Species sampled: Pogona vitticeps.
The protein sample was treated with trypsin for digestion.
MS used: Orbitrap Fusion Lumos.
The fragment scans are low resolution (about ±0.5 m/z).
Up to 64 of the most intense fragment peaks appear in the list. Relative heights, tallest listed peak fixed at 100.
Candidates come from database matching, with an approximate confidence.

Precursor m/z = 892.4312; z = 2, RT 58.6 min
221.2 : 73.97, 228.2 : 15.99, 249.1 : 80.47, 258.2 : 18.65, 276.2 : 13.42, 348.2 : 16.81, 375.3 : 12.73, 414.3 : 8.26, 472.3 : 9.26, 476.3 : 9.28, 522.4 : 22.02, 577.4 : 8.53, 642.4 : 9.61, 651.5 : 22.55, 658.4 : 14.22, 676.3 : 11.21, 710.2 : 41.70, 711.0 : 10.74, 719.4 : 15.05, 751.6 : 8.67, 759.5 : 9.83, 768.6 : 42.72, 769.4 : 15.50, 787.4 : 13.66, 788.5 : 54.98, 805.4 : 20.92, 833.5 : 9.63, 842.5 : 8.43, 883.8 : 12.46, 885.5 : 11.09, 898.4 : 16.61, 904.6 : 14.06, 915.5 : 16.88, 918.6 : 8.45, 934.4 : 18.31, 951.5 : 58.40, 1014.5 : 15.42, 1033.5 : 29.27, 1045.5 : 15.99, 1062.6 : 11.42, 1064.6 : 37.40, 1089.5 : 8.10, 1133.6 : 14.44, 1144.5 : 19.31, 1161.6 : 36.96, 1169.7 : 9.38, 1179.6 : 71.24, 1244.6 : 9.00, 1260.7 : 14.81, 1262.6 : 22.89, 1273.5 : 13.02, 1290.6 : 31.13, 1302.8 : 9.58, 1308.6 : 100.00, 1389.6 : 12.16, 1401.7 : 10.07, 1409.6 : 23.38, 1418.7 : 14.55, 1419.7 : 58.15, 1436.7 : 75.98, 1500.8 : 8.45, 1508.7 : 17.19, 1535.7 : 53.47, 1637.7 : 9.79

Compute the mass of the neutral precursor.
Applying (m/z − 1.00728) × 2 yields 1782.848 Da.

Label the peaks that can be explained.
276.2: y2 +EK
375.3: y3 +V
522.4: y4 +F
651.5: y5 +E
788.5: y6 +H
951.5: y7 +Y
1064.6: y8 +I
1179.6: y9 +D
1308.6: y10 +E
1436.7: y11 +Q
1535.7: y12 +V
768.6: y12²⁺
249.1: b2 +TF
348.2: b3 +V
476.3: b4 +Q
1133.6: b9
1262.6: b10 +E
1409.6: b11 +F
1508.7: b12 +V
1637.7: b13 +E
258.2: y2-H2O
934.4: y7-NH3
1418.7: y11-H2O
1419.7: y11-NH3
759.5: y12-H2O²⁺
1244.6: b10-H2O
221.2: a2
577.4: a5
805.4: a7

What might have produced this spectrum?
1) TFVQEDIYHEFVEK	very high, 99%

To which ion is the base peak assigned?
m/z 1308.6 is y10: the last 10 residues (EDIYHEFVEK), charge 1+.